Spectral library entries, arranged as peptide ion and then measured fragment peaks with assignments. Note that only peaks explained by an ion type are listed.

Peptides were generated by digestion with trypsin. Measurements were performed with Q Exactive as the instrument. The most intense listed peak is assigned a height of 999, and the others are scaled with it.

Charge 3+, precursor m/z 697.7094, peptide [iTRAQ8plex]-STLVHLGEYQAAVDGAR
{110.0713, 999} = immonium H
{705.4408, 414} = b4
{303.1764, 332} = y3
{606.3746, 300} = b3
{421.7547, 254} = b5^2
{1136.5295, 206} = y11
{136.0753, 146} = immonium Y
{175.1184, 136} = y1
{305.2087, 110} = tag ion
{950.4669, 92} = y9
{659.3425, 84} = y7
{1249.6110, 80} = y12
{493.2864, 73} = b2
{571.3267, 73} = b8^2
{506.8057, 62} = b7^2
{787.3978, 55} = y8
{251.1481, 53} = internal HL
{223.1540, 49} = internal HL-CO
{475.2792, 49} = b2-H2O
{392.2413, 46} = b1
{158.0919, 44} = y1-NH3
{842.4910, 43} = b5
{716.8873, 43} = b10^2
{1079.5056, 39} = y10
{1386.6667, 25} = y13
{578.3797, 24} = a3
Probability: 99%

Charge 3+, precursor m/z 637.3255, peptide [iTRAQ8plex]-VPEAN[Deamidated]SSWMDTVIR
{404.2769, 999} = b1
{159.0914, 447} = immonium W
{734.3855, 322} = y6
{488.3202, 261} = y4
{175.1185, 250} = y1
{603.3443, 237} = y5
{227.1020, 216} = internal PE
{199.1074, 163} = internal PE-CO
{376.2824, 122} = a1
{920.4639, 118} = y7
{630.3711, 112} = b3
{1007.5020, 106} = y8
{246.1236, 100} = internal SW-CO
{298.1391, 99} = internal PEA
{271.1758, 81} = y2-NH3
{1094.5222, 67} = y9
{413.1651, 66} = internal PEAN[Deamidated]
{104.0526, 62} = immonium M
{274.1173, 52} = internal SW
{288.2023, 51} = y2
{1209.5575, 47} = y10
{990.4908, 26} = b7
{1280.5846, 21} = y11
{387.2687, 17} = y3
{247.0740, 16} = internal MD
{701.4064, 16} = b4
{112.0869, 15} = immonium R-NH3
Probability: 99%

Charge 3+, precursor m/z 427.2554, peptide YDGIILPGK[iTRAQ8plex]
{508.3345, 999} = y2
{336.1180, 658} = b3
{136.0755, 609} = immonium Y
{303.1964, 472} = y3^2
{421.2071, 413} = a4
{286.1390, 395} = internal DGI
{279.0970, 361} = b2
{605.3860, 323} = y3
{451.3123, 247} = y1
{449.2003, 179} = b4
{251.1019, 121} = a2
{155.0810, 100} = internal PG
{399.2220, 97} = internal DGII
{305.2085, 92} = tag ion
{127.0862, 73} = internal PG-CO
Probability: 98%

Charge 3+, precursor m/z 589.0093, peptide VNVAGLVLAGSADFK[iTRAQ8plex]
{451.3145, 999} = y1
{214.1182, 914} = b2
{598.3831, 548} = y2
{713.4094, 320} = y3
{242.1498, 289} = internal AGL
{198.0865, 252} = internal AGS-H2O
{313.1864, 240} = b3
{554.3266, 238} = b6
{341.2170, 202} = internal VAGL
{653.3967, 192} = b7
{305.2082, 188} = tag ion
{537.3026, 181} = b6-NH3
{197.0917, 175} = b2-NH3
{186.1230, 159} = a2
{928.4951, 148} = y6
{636.3675, 129} = b7-NH3
{270.1808, 126} = internal GLV
{228.1341, 118} = internal VAG
{216.0977, 107} = internal AGS
{784.4426, 107} = y4
{342.1762, 98} = internal NVAG
Probability: 99%

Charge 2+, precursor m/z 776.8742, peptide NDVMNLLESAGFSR
{230.0770, 999} = b2
{329.1453, 785} = b3
{866.4357, 561} = y8
{753.3521, 402} = y7
{624.3101, 400} = y6
{1224.6017, 379} = y11
{1093.5638, 362} = y10
{202.0822, 282} = a2
{175.1189, 267} = y1
{979.5234, 219} = y9
{246.0906, 185} = internal MN
{104.0533, 147} = immonium M
{359.1751, 107} = internal MNL
{262.1508, 106} = y2
{466.2408, 104} = y4
{312.1179, 97} = b3-NH3
{245.1248, 96} = y2-NH3
{311.1340, 94} = b3-H2O
{537.2772, 87} = y5
{228.1345, 78} = internal NL
{158.0924, 78} = y1-NH3
{301.1504, 68} = a3
{213.0501, 65} = b2-NH3
{735.3382, 63} = y7-H2O
{460.1857, 61} = b4
{200.1399, 59} = internal NL-CO
{1076.5326, 55} = y10-NH3
{687.3118, 53} = b6
{1207.5753, 49} = y11-NH3
{212.0658, 40} = b2-H2O
{243.1340, 29} = internal LE
{557.2014, 28} = b5-NH3
{341.2182, 28} = internal NLL
{392.1924, 27} = y3-NH3
Probability: 99%